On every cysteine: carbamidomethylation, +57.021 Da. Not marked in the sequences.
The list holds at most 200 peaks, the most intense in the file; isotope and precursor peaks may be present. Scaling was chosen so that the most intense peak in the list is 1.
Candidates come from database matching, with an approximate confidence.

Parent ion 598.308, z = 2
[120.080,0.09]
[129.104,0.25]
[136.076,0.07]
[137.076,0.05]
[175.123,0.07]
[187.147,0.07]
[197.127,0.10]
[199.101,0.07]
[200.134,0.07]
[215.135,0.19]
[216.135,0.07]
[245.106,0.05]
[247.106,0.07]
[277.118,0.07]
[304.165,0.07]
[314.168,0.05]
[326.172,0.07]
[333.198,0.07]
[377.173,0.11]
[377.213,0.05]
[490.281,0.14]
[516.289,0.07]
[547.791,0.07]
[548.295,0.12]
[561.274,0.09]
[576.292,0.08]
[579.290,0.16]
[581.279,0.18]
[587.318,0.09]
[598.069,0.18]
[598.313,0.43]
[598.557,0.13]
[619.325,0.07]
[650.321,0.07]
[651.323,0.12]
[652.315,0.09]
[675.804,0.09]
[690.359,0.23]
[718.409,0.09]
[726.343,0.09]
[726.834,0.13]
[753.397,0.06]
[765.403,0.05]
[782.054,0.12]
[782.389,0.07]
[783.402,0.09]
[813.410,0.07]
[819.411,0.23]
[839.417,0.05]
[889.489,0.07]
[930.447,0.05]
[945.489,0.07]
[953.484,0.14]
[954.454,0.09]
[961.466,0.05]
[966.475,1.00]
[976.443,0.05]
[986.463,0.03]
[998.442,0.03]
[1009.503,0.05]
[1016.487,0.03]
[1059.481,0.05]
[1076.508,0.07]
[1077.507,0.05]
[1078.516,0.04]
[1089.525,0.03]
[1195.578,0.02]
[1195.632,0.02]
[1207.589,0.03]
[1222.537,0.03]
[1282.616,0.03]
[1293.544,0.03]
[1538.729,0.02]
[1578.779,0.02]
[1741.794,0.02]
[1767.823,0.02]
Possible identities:
1) TKFEAELAMR - 99%
Mods: none
Formula: C52H86N14O16S
Bond coverage: 7 of 9
Order not fixed by the main ion series: A8-R10
Marked peaks: 120.080 [immonium F]; 377.213 [b3]; 490.281 [y4]; 547.791 [y9²⁺]; 598.313 [precursor²⁺]; 619.325 [y5]; 690.359 [y6]; 819.411 [b7]; 966.475 [y8]

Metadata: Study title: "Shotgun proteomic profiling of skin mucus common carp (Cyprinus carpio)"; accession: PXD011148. Organism of origin: Cyprinus carpio. Sample conditions: material: skin mucus; treatment: Ichthyophthirius multifiliis exposure by cohabitation; time: 9 days post-exposure; group: exposed 9 days. Digestion: trypsin. Instrument = TripleTOF 5600.